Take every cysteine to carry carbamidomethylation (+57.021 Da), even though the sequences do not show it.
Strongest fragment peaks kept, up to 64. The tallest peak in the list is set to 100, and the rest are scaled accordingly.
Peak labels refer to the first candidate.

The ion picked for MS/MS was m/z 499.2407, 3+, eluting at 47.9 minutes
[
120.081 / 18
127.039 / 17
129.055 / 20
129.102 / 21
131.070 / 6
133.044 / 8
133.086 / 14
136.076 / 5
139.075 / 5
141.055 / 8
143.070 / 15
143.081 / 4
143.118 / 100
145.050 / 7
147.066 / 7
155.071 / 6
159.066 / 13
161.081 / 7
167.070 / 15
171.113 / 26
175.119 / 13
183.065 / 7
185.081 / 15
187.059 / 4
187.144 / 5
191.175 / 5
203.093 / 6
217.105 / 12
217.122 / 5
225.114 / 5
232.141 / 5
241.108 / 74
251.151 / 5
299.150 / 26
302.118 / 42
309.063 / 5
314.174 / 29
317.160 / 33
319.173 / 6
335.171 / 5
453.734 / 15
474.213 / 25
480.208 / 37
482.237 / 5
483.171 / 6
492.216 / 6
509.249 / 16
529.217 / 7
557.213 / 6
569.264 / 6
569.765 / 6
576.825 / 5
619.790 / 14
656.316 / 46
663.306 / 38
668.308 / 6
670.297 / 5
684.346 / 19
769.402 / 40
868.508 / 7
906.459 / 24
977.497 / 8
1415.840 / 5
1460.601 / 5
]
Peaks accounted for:
m/z 175.12: y1
m/z 232.14: y2
m/z 319.17: y3
m/z 509.25: y4
m/z 656.32: y5
m/z 769.40: y6
m/z 906.46: y7
m/z 453.73: y7^2
m/z 977.50: y8
m/z 569.26: y9^2
m/z 619.79: y10^2
m/z 663.31: y11^2
m/z 171.11: b2
m/z 492.22: y4-NH3
m/z 143.12: a2
m/z 120.08: imm(F)
m/z 133.04: imm(C(cam))
m/z 569.77: y9^2 iso1
Peptide: AVSTCAHLFW(kyn)SGR, probability 90%
Modified residues: oxidation to kynurenine on W10; Elemental formula: C65H98N20O19S; Matched intensity: 40%; Backbone bonds with an ion: 11 of 12; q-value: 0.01; From protein: Vacuolar protein sorting-associated protein 35 (VPS35, Q96QK1); Measured neutral mass: 1494.700 Da; Stretches of unproven order: A1-V2

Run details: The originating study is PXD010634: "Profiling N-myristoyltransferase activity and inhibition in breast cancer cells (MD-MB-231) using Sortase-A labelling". The sample originates from Homo sapiens. enzyme=trypsin. Data were collected with HCD fragmentation on Q Exactive.